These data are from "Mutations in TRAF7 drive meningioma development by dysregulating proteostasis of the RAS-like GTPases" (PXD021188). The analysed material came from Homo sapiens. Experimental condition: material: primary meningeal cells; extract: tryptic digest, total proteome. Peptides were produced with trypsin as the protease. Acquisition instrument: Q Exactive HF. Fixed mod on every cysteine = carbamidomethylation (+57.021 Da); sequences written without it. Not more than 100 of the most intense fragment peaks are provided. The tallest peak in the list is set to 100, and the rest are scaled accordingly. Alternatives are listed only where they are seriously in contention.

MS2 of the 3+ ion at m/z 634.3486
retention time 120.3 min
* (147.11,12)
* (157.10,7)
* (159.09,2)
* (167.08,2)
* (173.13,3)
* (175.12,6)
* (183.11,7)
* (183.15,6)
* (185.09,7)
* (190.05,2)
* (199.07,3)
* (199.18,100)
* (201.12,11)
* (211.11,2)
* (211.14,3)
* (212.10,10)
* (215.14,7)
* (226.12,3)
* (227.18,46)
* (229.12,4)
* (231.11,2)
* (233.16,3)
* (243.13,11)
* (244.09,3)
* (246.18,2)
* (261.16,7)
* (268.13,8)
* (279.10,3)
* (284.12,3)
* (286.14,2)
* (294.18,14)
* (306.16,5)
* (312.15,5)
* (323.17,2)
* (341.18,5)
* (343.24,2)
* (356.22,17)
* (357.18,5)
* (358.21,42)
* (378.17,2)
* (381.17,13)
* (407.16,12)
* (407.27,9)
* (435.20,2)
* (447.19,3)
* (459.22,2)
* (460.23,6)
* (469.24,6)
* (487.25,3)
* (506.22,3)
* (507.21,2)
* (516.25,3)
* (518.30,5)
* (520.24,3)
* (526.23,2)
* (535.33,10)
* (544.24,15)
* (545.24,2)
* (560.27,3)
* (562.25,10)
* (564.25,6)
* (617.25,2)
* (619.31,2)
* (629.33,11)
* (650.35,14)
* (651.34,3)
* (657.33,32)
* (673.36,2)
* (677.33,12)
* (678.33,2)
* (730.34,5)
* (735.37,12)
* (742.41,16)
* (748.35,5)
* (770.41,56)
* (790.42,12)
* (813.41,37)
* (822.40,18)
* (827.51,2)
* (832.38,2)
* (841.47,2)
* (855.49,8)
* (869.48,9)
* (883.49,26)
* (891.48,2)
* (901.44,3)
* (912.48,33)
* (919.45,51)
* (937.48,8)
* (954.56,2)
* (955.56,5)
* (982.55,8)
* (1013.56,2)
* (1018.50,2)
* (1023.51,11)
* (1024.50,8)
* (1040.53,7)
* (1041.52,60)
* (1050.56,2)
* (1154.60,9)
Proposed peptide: LPPGEYILVPSTFEPNK
Confidence: 90%
Chemical formula: C90H137N19O26
Monoisotopic mass: 1899.9982 Da
Bond coverage: 11 of 16
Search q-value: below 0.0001
Source protein: Calpain-2 catalytic subunit (CAPN2, P17655)
Protein positions: 477-493
Residues the ladder does not order: L1-P2, P3-Y6, T12-F13
Fragment assignments: {"y1+": 147.11, "y2+": 261.16, "y3+": 358.21, "y4+": 487.25, "y6+": 735.37, "y7+": 822.40, "y8+": 919.45, "y8++": 460.23, "b2+": 211.14, "b6+": 657.33, "b7+": 770.41, "b8+": 883.49, "b9+": 982.55, "y3-NH3+": 341.18, "y4-H2O+": 469.24, "y8-H2O+": 901.44, "a2+": 183.15, "a6+": 629.33, "a7+": 742.41, "a8+": 855.49, "a9+": 954.56, "internal PST-H2O": 268.13, "internal PGE": 284.12, "internal PST": 286.14, "internal TFE": 378.17, "internal PPGE": 381.17, "internal PGEY": 447.19, "internal PPGEY": 544.24, "internal PGEYI": 560.27, "internal PSTFE": 562.25, "internal PGEYIL": 673.36}